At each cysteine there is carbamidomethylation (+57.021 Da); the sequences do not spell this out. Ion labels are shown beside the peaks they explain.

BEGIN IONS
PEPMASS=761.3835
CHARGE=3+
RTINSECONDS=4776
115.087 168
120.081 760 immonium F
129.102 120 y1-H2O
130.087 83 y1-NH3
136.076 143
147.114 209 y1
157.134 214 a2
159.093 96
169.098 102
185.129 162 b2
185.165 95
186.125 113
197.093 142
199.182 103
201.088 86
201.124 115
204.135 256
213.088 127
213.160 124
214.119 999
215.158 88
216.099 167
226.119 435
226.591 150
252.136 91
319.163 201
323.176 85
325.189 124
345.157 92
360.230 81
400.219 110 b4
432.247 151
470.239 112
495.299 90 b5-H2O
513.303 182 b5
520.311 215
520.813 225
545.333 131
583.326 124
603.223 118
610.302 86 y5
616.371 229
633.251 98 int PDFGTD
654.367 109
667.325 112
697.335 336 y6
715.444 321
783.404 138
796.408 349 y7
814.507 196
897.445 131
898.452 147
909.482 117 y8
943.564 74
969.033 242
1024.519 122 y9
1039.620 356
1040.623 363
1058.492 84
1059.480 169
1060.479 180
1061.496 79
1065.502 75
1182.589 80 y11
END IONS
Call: ALSQIIDPDFGTDIVSCGFVK (confident, 99%)
PTMs: only the fixed ones
Calculated monoisotopic mass: 2281.1300 Da
Error: -0.6 ppm
Matched intensity: 27%
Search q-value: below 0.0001
Protein: Fe-S cluster assembly factor HCF101, chloroplastic (HCF101, Q6STH5)
Protein's organism: Arabidopsis thaliana
Another precursor seems to contribute: VNMPPGAFIAENPQVVALLDGK [z=3] - y2 204.135, b2 214.119, y3 319.163, y4 432.247, y5 545.333, y6 616.371, b7 667.325, y8 814.507, y10 1039.620

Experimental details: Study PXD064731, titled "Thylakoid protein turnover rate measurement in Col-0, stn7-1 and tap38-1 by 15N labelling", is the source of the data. Species of origin: Arabidopsis thaliana. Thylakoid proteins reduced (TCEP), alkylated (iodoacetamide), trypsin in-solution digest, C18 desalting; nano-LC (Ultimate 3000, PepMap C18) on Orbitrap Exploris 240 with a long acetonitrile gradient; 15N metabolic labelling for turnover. Recorded for this sample: strain: Col-0; genotype: wild type; treatment: 15N metabolic labelling. Protease: trypsin. For these measurements the instrument was Orbitrap Exploris 240 and fragmentation was done by HCD.